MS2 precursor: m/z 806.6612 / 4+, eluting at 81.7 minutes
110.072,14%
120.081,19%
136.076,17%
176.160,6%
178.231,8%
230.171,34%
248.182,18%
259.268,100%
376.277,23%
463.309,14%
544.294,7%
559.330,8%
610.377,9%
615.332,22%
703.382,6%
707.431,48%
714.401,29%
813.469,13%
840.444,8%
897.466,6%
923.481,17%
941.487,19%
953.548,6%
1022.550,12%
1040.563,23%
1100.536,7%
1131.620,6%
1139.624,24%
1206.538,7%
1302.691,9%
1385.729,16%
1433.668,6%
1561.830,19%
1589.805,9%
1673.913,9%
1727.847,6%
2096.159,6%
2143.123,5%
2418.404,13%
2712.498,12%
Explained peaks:
  376.277 y1
  463.309 y2
  610.377 y3
  707.431 y4
  559.330 b3
  703.382 b5
  840.444 b6
  941.487 b7
  1040.563 b8
  1139.624 b9
  1302.691 b10
  1589.805 b13
  923.481 b7-H2O
  1022.550 b8-H2O
  1385.729 b11-H2O
  110.072 Imm-H
  120.081 Imm-F
  136.076 Imm-Y
  230.171 tag ion
Putative peptide: [TMT6plex]-ITDGSHTVVYTADSSYQDSFIPFSK[TMT6plex] (99%)
Modifications: a TMT 6/10/11-plex tag on the N-terminus and a TMT 6/10/11-plex tag on K25
Formula: C140[13C]8H221N31[15N]2O47
Calculated monoisotopic mass: 3222.6127 Da
Precursor error: +0.9 ppm
Matched intensity: 51%
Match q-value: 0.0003
Stretches of unproven order: I1-D3, G4-S5, T11-D13, S14-I21

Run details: Sample species: Bacillus subtilis PY79. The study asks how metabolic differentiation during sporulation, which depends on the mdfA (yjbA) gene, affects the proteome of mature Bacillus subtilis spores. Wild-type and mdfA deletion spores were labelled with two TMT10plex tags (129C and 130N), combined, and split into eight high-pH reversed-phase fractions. Conditions of this sample: strain: PY79; material: mature spores; extract: high pH reversed-phase peptide fraction; fraction: 4. For digestion, trypsin was used. The mass spectrometer was Orbitrap Fusion.